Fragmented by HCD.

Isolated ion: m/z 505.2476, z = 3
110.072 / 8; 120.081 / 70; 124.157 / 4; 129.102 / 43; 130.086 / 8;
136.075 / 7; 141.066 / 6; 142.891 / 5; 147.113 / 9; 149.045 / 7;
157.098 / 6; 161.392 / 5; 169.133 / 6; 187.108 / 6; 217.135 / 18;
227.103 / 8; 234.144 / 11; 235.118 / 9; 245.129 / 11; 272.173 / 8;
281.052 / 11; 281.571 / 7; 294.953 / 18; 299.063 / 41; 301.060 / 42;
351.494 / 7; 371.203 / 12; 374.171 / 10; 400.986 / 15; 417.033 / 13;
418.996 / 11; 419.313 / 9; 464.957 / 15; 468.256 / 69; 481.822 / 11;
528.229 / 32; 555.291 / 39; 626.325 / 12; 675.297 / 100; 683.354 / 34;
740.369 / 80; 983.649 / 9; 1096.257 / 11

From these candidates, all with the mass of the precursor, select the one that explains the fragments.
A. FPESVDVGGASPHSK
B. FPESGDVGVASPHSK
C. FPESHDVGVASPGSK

Answer A: FPESVDVGGASPHSK.

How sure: 0.99
Matched peaks:
147.113,y1
234.144,y2
371.203,y3
468.256,y4
555.291,y5
626.325,y6
683.354,y7
740.369,y8
245.129,b2
374.171,b3
675.297,b6
129.102,y1-H2O
130.086,y1-NH3
217.135,a2
157.098,internal VG
187.108,internal SV
227.103,internal PE
235.118,internal PH
528.229,internal PESVD
110.072,immonium H
120.081,immonium F